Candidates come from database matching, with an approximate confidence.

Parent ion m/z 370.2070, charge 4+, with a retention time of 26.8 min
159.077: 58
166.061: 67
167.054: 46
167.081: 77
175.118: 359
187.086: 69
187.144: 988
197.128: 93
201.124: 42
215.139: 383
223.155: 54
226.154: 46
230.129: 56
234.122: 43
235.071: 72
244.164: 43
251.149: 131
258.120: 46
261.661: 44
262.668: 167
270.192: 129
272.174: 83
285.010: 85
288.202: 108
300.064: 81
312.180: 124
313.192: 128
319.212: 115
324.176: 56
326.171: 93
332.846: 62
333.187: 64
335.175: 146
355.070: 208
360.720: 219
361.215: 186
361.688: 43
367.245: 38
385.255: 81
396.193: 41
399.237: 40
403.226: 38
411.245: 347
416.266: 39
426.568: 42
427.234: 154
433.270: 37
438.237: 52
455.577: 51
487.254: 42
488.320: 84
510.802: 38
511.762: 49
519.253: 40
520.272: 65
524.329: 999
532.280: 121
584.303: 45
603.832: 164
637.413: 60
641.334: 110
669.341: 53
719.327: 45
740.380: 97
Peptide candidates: {"LSAADHSLHLSKAK": 0.90}
Modified residues: none | Chemical formula: C64H108N20O20 | Precursor error: -4.0 ppm | Bonds covered: 5 of 13 | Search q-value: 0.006 | Protein match: thioredoxin-dependent peroxiredoxin (Prdx4, A0A9J7GJH0) | Observed mass: 1476.799 Da | Residues the ladder does not order: A4-D5, H6-L10, S11-K14
Annotation:
433.270 → y4
510.802 → y9++
603.832 → y11++ +AD
426.568 → y12+++ +A
455.577 → y13+++ +S
201.124 → b2 +LS
244.164 → a3

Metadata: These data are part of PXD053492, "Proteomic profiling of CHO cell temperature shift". Species sampled: Cricetulus griseus. Digestion was done with trypsin. The fragmentation method was HCD, and the measurements were made on Orbitrap Eclipse.